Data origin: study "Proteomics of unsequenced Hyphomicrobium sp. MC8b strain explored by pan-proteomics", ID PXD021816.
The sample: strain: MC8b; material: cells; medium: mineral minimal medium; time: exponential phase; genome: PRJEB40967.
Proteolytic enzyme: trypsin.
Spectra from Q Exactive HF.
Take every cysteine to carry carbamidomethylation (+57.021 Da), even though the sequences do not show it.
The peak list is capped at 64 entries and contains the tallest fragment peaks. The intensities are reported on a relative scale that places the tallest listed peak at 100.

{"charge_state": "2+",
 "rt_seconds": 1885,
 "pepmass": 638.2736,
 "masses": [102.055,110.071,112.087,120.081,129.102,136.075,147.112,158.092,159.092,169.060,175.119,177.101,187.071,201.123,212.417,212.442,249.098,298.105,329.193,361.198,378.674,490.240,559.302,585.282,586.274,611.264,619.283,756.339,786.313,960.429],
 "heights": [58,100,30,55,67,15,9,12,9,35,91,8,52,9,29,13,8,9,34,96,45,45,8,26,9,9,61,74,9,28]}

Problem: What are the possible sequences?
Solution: {"EGEGFHEEWR": "99%"}

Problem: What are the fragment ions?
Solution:
mz,ion
110.071,Imm-H
361.198,y2
175.119,y1
756.339,y5
619.283,y4
102.055,a1
120.081,Imm-F
187.071,b2
378.674,y5(2+)
490.240,y3
169.060,b2-H2O
112.087,Imm-R-NH3
960.429,y7
158.092,y1-NH3
159.092,Imm-W
298.105,b3-H2O